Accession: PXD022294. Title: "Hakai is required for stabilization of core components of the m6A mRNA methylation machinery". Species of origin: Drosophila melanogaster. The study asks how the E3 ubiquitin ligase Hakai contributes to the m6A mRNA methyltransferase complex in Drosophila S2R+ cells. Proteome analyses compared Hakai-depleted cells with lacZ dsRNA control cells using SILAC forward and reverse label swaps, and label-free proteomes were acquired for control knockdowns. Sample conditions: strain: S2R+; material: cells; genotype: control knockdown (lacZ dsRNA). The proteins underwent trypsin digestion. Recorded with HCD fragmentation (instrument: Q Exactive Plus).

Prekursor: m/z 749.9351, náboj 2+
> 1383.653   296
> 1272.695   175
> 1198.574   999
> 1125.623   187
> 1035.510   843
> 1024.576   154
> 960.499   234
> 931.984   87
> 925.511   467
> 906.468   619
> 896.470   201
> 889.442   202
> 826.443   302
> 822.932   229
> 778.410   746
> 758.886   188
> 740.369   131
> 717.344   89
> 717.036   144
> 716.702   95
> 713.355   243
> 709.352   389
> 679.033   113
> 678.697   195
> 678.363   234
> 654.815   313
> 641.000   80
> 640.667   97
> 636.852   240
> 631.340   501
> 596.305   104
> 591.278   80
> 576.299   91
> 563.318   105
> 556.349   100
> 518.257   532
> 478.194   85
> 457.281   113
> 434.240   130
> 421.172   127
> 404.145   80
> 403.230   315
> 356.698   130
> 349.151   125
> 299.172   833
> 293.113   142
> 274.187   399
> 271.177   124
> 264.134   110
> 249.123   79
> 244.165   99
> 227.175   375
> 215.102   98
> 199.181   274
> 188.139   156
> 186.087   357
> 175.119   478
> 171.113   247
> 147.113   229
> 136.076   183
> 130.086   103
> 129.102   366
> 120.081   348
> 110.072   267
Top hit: LLFTVVIHNDSIK
Chance of being right: 99%
Formula: C70H115N17O19 | Theoretical neutral mass: 1497.8555 Da | Protein: Zinc finger protein su(Hw) (su(Hw), P08970) | Residues: 832-844 | Species: Drosophila melanogaster | Neutral mass: 1497.856 Da | Residues the ladder does not order: N9-I12
Peak annotations: 110.072 is Imm-H, 120.081 is Imm-F, 129.102 is y1-18, 130.086 is y1-17, 147.113 is y1, 199.181 is a2, 227.175 is b2, 457.281 is b4-18, 556.349 is b5-18, 563.318 is y10(2+), 576.299 is y5, 636.852 is y11(2+), 713.355 is y6, 826.443 is y7, 925.511 is y8, 1024.576 is y9, 1125.623 is y10, 1272.695 is y11
Apparently also in the isolation window: IGQYEQFLDEVR (2+, m/z 748.87): 171.113 is b2, 175.119 is y1, 274.187 is y2, 299.172 is b3, 403.230 is y3, 518.257 is y4, 591.278 is b5, 631.340 is y5, 778.410 is y6, 906.468 is y7, 1035.510 is y8, 1198.574 is y9, 1383.653 is y11